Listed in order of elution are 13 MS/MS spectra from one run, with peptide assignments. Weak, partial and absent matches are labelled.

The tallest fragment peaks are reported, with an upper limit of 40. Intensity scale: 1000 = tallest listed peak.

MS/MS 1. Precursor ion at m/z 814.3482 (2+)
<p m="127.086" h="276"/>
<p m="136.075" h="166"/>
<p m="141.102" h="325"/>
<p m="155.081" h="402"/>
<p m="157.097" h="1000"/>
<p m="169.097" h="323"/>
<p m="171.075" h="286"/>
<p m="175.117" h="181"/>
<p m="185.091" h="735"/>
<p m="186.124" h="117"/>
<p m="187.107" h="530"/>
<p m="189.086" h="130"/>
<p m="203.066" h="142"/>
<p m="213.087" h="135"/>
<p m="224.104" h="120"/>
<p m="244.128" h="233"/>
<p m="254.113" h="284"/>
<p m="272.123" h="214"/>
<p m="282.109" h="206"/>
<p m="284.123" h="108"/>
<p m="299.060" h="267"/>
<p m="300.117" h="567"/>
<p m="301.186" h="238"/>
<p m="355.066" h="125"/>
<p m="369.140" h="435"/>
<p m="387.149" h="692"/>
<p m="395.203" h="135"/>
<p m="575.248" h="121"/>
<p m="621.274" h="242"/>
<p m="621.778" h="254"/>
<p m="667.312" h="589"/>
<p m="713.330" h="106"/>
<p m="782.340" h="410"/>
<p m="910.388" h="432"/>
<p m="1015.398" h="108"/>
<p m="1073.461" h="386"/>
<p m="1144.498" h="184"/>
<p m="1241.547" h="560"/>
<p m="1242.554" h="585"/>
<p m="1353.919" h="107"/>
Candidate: SPSDPAYQN[+0.9840]GSQGYR (prob. 99%)
Annotated peaks: 157.097 = a_2+, 185.091 = b_2+, 387.149 = b_4+, 667.312 = y_6+, 1242.554 = y_11+ iso1, 300.117 = internal-PSD, 1241.547 = y_11+, 369.140 = b_4-H2O+, 910.388 = y_8+, 782.340 = y_7+, 1073.461 = y_9+, 141.102 = internal-PA-CO, 169.097 = internal-PA, 254.113 = b_3-H2O+, 621.778 = y_11++ iso1, 621.274 = y_11++, 244.128 = a_3+, 272.123 = b_3+, 282.109 = internal-PSD-H2O, 1144.498 = y_10+, 175.117 = y_1+, 136.075 = imm(Y), 203.066 = internal-SD, 395.203 = y_3+, 213.087 = internal-DP, 284.123 = internal-DPA

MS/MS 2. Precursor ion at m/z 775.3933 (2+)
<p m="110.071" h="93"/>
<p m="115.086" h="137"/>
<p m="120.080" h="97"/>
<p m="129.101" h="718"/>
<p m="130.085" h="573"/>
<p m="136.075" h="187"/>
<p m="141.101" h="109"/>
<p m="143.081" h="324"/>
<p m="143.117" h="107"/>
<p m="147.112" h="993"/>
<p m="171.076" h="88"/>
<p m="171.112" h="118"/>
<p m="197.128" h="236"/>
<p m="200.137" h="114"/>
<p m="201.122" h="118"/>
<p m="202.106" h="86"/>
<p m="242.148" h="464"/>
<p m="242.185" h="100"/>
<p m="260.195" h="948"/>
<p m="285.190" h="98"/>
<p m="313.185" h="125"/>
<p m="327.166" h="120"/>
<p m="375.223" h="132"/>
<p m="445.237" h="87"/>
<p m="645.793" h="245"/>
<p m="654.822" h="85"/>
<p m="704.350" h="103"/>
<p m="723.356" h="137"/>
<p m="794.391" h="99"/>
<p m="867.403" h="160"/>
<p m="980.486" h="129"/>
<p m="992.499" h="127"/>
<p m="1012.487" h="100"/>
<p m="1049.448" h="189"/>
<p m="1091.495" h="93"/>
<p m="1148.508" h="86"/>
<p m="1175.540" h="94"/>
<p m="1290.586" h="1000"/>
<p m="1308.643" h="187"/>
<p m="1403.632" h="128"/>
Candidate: AAVAEQLGVNAEDIK and a sodium ion in place of a proton (+21.982 Da), position not fixed by the fragments (prob. 90%)
Annotated peaks: 1290.586 = b_13+, 147.112 = y_1+, 260.195 = y_2+, 129.101 = y_1-H2O+, 130.085 = y_1-NH3+, 242.148 = b_3+, 143.081 = b_2+, 1308.643 = y_12+, 867.403 = y_8+, 115.086 = a_2+, 723.356 = b_8-NH3+, 375.223 = y_3+, 980.486 = y_9+, 313.185 = b_4+, 171.112 = internal-AV, 143.117 = internal-AV-CO, 704.350 = y_13++, 242.185 = y_2-H2O+, 285.190 = a_4+, 654.822 = y_12++

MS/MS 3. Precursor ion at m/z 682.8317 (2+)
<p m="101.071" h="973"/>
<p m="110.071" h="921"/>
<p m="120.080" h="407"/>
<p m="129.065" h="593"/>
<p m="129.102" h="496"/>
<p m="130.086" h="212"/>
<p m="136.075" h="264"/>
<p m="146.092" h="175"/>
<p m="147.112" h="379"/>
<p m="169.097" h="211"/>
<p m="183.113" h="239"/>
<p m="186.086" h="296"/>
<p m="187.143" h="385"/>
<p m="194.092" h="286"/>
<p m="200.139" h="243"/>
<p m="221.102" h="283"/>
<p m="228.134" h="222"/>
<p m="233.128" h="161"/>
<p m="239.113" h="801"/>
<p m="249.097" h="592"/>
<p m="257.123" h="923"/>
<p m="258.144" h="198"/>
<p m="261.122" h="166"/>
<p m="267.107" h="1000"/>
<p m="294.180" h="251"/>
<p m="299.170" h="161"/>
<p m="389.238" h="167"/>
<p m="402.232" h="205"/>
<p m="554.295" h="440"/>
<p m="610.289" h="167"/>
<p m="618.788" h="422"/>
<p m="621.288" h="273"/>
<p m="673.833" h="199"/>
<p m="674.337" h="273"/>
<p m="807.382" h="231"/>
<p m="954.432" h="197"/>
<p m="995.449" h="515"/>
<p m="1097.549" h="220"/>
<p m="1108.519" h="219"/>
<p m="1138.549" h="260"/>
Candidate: HEPAVFEPYFK as its M+1 isotope (prob. 75%)
Annotated peaks: 267.107 = b_2+, 110.071 = imm(H), 239.113 = a_2+, 249.097 = b_2-H2O+, 129.102 = y_1-H2O+, 554.295 = y_4+, 120.080 = imm(F), 147.112 = y_1+, 136.075 = imm(Y), 294.180 = y_2+, 130.086 = y_1-NH3+

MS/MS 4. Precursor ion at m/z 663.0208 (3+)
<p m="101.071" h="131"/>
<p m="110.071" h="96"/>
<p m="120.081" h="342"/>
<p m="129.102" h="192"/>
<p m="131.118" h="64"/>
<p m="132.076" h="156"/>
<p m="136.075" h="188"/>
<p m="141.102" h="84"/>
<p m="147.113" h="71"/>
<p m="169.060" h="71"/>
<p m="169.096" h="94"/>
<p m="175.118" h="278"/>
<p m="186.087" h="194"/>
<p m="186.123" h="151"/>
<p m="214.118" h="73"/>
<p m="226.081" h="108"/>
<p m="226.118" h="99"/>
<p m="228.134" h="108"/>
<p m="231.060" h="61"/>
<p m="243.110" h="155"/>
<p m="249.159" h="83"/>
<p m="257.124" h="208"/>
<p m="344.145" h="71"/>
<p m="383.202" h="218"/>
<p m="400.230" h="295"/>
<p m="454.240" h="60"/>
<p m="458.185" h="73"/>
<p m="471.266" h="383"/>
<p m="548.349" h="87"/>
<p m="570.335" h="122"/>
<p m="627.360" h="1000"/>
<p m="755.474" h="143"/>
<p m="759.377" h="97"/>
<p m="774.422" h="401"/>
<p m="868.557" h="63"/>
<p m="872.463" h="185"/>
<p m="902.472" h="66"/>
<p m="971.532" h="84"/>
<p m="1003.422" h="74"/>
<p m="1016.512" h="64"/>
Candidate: ANAVK[+57.0215]SMLVNQFGVAPQR (prob. 65%)
Annotated peaks: 627.360 = y_6+, 774.422 = y_7+, 471.266 = y_4+, 120.081 = imm(F), 400.230 = y_3+, 175.118 = y_1+, 383.202 = y_3-NH3+, 257.124 = b_3+, 186.087 = b_2+, 872.463 = b_8+, 243.110 = internal-NQ, 186.123 = internal-VN-CO, 101.071 = imm(Q), 570.335 = y_5+, 228.134 = internal-GVA, 226.118 = internal-PQ, 759.377 = b_7+, 169.096 = internal-AP, 141.102 = internal-AP-CO, 971.532 = b_9+, 214.118 = internal-VN, 169.060 = b_2-NH3+, 902.472 = y_8+, 454.240 = y_4-NH3+

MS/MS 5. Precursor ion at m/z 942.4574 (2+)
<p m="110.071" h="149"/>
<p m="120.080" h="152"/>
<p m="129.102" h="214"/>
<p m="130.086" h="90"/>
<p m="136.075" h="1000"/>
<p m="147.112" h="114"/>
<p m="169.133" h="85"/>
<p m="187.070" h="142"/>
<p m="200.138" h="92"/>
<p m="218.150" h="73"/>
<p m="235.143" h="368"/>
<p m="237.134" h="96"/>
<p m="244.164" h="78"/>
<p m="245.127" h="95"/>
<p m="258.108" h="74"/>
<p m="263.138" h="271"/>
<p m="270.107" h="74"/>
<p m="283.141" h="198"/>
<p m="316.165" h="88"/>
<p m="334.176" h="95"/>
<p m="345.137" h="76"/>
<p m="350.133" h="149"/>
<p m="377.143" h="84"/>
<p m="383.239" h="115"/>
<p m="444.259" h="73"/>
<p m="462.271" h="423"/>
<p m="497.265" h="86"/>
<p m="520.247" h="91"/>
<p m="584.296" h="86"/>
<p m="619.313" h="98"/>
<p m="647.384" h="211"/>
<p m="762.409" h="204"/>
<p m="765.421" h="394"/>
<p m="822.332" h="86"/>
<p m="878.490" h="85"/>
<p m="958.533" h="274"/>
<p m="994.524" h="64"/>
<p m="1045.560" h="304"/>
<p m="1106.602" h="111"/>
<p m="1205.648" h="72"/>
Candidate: GEYFDNISPVN[+0.9840]GKPFAK (prob. 99%)
Annotated peaks: 136.075 = imm(Y), 462.271 = y_4+, 1045.560 = y_10+, 958.533 = y_9+, 129.102 = y_1-H2O+, 647.384 = y_6+, 762.409 = y_7+, 120.080 = imm(F), 350.133 = b_3+, 187.070 = b_2+, 147.112 = y_1+, 245.127 = internal-PF, 200.138 = y_2-H2O+, 130.086 = y_1-NH3+, 316.165 = internal-PFA, 497.265 = internal-PVN[+0.9840]GK, 822.332 = b_7-NH3+, 377.143 = internal-FDN, 218.150 = y_2+, 444.259 = y_4-H2O+

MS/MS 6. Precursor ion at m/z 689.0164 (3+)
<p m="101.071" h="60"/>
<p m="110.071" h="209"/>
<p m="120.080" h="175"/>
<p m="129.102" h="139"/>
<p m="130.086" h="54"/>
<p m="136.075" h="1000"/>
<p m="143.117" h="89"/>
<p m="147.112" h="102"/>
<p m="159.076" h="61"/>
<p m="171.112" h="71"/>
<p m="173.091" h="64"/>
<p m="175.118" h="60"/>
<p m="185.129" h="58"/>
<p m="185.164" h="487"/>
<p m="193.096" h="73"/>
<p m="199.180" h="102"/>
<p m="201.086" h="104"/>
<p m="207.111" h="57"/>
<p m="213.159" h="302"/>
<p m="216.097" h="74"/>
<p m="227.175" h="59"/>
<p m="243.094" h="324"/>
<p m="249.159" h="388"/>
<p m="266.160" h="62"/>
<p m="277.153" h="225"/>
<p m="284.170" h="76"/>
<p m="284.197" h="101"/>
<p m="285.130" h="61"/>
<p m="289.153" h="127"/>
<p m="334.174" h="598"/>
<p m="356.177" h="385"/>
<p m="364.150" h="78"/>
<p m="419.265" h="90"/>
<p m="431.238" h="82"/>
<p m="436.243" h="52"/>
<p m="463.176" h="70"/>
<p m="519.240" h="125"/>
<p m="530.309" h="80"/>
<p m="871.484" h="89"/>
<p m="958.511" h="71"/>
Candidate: VLAEYANTSSASPMIVFHK (prob. 90%)
Annotated peaks: 136.075 = imm(Y), 185.164 = a_2+, 213.159 = b_2+, 110.071 = imm(H), 120.080 = imm(F), 129.102 = y_1-H2O+, 201.086 = internal-AE, 147.112 = y_1+, 284.197 = b_3+, 871.484 = y_7+, 431.238 = y_3+, 530.309 = y_4+, 364.150 = internal-AEY, 284.170 = y_2+, 216.097 = internal-NT, 958.511 = y_8+, 173.091 = internal-AE-CO, 266.160 = y_2-H2O+, 159.076 = internal-SA, 185.129 = internal-LA, 130.086 = y_1-NH3+, 436.243 = y_7++

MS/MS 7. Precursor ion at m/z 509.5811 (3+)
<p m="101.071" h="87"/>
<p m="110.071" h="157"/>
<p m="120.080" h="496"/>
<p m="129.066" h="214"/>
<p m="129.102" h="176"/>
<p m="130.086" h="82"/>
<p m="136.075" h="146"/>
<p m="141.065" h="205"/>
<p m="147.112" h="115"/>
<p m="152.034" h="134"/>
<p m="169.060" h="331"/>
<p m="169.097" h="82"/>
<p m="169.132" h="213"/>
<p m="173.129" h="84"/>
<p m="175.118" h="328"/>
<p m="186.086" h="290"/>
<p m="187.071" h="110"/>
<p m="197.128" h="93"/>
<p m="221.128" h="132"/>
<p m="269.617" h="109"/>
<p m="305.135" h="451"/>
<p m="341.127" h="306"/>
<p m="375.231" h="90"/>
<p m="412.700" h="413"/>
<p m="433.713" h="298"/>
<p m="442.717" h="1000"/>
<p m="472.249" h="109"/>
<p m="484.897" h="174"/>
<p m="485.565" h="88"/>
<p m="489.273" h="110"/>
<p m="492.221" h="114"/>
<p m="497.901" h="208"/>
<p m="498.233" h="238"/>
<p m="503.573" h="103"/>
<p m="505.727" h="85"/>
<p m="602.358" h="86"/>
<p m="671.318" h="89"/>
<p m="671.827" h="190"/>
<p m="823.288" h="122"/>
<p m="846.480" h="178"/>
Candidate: GQTLQDPFLNSLR plus a calcium ion in place of two protons (+37.947 Da), site not determined (prob. 90%)
Annotated peaks: 120.080 = imm(F), 169.060 = b_2-NH3+, 175.118 = y_1+, 186.086 = b_2+, 846.480 = y_7+, 489.273 = y_4+, 472.249 = y_4-NH3+, 503.573 = prec-H2O+++, 375.231 = y_3+, 671.318 = y_11++, 101.071 = imm(Q), 602.358 = y_5+

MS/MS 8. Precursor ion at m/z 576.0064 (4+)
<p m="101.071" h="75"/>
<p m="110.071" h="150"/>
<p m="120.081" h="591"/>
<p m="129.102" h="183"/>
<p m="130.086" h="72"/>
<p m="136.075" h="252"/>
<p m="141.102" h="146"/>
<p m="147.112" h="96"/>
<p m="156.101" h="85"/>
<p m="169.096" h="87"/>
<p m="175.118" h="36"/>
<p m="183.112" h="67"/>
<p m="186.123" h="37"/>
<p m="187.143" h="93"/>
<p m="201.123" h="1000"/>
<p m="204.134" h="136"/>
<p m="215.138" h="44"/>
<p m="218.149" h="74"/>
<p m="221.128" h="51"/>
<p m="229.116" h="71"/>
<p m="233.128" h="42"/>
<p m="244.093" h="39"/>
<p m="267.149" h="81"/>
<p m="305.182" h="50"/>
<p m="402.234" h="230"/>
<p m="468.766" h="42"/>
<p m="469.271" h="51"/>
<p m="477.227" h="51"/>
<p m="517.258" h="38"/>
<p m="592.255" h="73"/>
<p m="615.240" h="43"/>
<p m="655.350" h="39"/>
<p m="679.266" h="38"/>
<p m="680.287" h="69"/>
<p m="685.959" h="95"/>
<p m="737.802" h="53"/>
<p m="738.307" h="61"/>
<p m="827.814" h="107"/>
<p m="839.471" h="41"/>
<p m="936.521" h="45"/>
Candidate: DIQDTHVDLLGNDYFDPTGK + a calcium ion in place of two protons (+37.947 Da) (site open) (prob. 40%)
Annotated peaks: 201.123 = a_2+, 120.081 = imm(F), 136.075 = imm(Y), 402.234 = y_4+, 129.102 = y_1-H2O+, 110.071 = imm(H), 204.134 = y_2+, 147.112 = y_1+, 101.071 = imm(Q), 130.086 = y_1-NH3+, 229.116 = b_2+, 680.287 = b_12++, 738.307 = b_13++ iso1, 737.802 = b_13++, 305.182 = y_3+, 517.258 = y_5+, 186.123 = y_2-H2O+

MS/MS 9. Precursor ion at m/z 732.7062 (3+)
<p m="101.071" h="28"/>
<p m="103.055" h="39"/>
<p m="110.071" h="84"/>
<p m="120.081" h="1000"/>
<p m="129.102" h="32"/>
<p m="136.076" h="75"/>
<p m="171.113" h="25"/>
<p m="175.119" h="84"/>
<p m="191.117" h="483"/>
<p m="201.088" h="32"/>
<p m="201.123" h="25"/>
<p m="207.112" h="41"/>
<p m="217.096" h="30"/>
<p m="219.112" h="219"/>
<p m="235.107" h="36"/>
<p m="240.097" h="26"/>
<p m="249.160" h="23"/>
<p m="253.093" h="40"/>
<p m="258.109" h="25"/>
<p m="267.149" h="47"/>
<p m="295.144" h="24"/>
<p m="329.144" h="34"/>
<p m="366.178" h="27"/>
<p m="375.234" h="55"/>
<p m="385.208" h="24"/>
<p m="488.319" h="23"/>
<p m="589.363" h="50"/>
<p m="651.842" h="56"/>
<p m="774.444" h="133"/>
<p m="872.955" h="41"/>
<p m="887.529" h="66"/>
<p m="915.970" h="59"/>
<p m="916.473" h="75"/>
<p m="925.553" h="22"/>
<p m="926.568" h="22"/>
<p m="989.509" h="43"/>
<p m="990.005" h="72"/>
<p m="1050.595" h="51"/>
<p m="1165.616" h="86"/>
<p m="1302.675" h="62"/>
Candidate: unidentified

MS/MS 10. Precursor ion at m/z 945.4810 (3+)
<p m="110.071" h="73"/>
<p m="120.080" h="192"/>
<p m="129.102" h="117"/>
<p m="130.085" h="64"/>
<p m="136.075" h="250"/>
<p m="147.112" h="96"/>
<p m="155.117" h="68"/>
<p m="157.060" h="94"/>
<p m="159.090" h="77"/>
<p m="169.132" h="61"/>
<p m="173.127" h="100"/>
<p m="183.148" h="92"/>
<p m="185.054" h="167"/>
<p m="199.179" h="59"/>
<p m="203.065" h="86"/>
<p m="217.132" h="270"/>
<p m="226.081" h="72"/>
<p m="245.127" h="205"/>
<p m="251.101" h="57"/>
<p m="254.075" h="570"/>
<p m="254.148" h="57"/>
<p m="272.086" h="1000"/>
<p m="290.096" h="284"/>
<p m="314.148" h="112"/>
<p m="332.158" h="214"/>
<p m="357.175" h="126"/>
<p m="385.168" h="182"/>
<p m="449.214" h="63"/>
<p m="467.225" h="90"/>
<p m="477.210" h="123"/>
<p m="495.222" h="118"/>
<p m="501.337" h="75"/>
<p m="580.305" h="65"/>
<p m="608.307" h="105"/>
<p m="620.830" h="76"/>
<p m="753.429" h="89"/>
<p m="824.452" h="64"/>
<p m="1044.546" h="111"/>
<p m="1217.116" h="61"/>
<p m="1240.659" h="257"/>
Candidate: DSSIP[+15.9949]FSYIAGTPNQPVGYAHDLQLK (prob. 20%); DSSIPFSYIAGTP[+15.9949]NQPVGYAHDLQLK (prob. 20%)
Annotated peaks, assuming the first: 272.086 = b_3-H2O+, 290.096 = b_3+, 1240.659 = y_11+, 136.075 = imm(Y), 120.080 = imm(F), 385.168 = b_4-H2O+, 185.054 = b_2-H2O+, 357.175 = internal-DLQ, 129.102 = y_1-H2O+, 1044.546 = y_9+, 147.112 = y_1+, 753.429 = y_6+, 203.065 = b_2+, 620.830 = y_11++, 501.337 = y_4+, 110.071 = imm(H), 130.085 = y_1-NH3+, 824.452 = y_7+, 251.101 = internal-SY, 254.148 = internal-PVG

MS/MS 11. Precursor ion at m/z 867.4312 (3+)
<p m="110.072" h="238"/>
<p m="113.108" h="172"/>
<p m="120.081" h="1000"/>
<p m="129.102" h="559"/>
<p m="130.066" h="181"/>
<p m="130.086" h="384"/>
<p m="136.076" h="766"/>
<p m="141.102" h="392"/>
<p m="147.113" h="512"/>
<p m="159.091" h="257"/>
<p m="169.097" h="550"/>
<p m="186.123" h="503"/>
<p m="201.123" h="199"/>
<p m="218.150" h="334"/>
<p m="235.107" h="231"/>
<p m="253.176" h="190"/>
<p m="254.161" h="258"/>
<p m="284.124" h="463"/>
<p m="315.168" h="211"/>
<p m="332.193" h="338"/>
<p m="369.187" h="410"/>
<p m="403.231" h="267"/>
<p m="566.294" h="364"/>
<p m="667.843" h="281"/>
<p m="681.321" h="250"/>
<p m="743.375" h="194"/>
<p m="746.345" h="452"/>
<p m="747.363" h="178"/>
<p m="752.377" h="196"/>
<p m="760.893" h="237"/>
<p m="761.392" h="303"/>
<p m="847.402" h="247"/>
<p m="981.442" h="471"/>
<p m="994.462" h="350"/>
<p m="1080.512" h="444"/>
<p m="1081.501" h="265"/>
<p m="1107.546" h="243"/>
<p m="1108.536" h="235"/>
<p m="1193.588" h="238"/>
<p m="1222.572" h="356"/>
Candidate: RPDYVDTFLDK[+57.0215]LVNWDYANAK (prob. 75%)
Annotated peaks: 120.081 = imm(F), 136.076 = imm(Y), 129.102 = y_1-H2O+, 147.113 = y_1+, 981.442 = y_8+, 746.345 = b_6+, 1080.512 = y_9+, 369.187 = b_3+, 130.086 = y_1-NH3+, 566.294 = y_5+, 1222.572 = b_10+, 994.462 = b_8+, 332.193 = y_3+, 218.150 = y_2+, 761.392 = b_12++ iso1, 403.231 = y_4+, 254.161 = b_2+, 159.091 = imm(W), 681.321 = y_6+, 847.402 = b_7+, 1107.546 = b_9+, 1193.588 = y_10+, 760.893 = b_12++, 235.107 = internal-YA, 315.168 = y_3-NH3+, 201.123 = y_2-NH3+, 752.377 = b_12-NH3++, 747.363 = y_12++

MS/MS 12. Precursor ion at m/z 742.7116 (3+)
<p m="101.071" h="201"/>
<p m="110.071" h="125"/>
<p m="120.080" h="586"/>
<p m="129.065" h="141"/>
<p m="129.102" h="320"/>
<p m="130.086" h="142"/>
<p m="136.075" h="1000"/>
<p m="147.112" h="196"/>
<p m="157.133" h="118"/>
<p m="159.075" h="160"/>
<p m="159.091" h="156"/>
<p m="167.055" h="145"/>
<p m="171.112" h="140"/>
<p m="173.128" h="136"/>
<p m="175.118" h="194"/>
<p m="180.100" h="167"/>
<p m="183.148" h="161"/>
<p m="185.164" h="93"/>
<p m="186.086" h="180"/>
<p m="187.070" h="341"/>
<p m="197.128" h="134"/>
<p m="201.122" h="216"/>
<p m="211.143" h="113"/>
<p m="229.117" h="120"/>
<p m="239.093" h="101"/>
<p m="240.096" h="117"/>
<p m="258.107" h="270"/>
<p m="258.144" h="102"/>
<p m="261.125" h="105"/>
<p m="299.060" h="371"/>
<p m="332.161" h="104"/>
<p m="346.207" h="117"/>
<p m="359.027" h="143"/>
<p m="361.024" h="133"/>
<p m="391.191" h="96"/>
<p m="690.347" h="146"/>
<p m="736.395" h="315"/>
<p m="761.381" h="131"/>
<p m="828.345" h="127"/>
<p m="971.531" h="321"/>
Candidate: LM[+15.9949]AYFADIGQQPLAWLSER as its M+1 isotope (prob. 85%)
Annotated peaks: 136.075 = imm(Y), 120.080 = imm(F), 971.531 = y_8+, 101.071 = imm(Q), 175.118 = y_1+, 159.091 = imm(W), 690.347 = y_5+, 197.128 = b_2-CH4SO+, 761.381 = y_6+, 828.345 = b_7+, 261.125 = b_2+, 332.161 = b_3+, 391.191 = y_3+

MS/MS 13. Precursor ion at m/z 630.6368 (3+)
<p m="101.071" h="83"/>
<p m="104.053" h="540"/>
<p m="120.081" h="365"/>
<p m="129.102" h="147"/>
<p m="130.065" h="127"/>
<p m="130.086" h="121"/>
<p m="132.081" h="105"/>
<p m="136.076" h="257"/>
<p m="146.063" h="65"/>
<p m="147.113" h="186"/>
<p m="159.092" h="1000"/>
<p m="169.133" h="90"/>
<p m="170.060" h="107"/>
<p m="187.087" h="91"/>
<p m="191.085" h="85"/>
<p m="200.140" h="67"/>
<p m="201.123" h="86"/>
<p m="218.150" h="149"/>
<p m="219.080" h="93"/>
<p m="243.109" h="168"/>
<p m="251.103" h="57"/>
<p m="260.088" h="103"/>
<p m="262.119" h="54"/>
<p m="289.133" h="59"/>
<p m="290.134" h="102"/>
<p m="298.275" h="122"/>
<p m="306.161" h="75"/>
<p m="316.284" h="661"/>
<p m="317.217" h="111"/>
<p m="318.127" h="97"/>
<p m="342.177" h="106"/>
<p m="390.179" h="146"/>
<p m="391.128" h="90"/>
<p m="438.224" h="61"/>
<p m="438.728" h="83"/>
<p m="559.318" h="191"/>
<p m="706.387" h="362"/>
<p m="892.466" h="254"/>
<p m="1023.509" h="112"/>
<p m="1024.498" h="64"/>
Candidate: MSGDYSLLMWFNQVAK (prob. 75%)
Annotated peaks: 159.092 = imm(W), 104.053 = imm(M), 120.081 = imm(F), 706.387 = y_6+, 136.076 = imm(Y), 892.466 = y_7+, 559.318 = y_5+, 147.113 = y_1+, 243.109 = internal-NQ, 218.150 = y_2+, 129.102 = y_1-H2O+, 390.179 = internal-FNQ, 130.086 = y_1-NH3+, 1023.509 = y_8+, 317.217 = y_3+, 342.177 = internal-NQV, 260.088 = internal-SGD, 290.134 = internal-MW-CO, 318.127 = internal-MW, 219.080 = b_2+, 391.128 = b_4+, 201.123 = y_2-NH3+, 191.085 = a_2+, 101.071 = imm(Q), 200.140 = y_2-H2O+, 438.224 = y_7-NH3++, 251.103 = internal-YS, 262.119 = internal-FN

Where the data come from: The digesting enzyme was trypsin. Data were collected with HCD fragmentation on Q Exactive.